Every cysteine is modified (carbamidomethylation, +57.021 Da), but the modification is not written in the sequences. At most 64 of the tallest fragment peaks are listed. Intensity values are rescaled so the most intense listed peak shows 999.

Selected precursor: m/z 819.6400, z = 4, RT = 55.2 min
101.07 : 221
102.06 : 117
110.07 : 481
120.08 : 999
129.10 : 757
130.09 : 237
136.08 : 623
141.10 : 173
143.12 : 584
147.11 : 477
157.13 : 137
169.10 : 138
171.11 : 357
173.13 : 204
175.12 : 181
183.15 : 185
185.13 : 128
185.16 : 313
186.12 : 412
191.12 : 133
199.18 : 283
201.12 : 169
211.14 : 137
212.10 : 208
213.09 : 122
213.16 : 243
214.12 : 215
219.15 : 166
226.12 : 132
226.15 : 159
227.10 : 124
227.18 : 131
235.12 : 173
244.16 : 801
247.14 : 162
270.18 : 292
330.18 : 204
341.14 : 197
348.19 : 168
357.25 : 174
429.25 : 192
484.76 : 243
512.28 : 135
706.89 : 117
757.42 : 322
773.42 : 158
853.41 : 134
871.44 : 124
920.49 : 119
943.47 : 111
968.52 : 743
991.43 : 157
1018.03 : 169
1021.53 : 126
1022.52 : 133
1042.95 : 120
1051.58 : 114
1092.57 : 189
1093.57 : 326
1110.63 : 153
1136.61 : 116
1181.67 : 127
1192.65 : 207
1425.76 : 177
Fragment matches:
175.12	y(1) +R
991.43	y(7)
1042.95	y(17)^2
943.47	b(18)-18^2
102.06	imm E
110.07	imm H
120.08	imm F
136.08	imm Y
Proposed peptide: CSPHLVLSALLSDNHSATYAFSENHYWR (confidence 0.60)

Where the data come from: The enzyme used for digestion was trypsin. Instrument for these spectra: Q Exactive HF-X.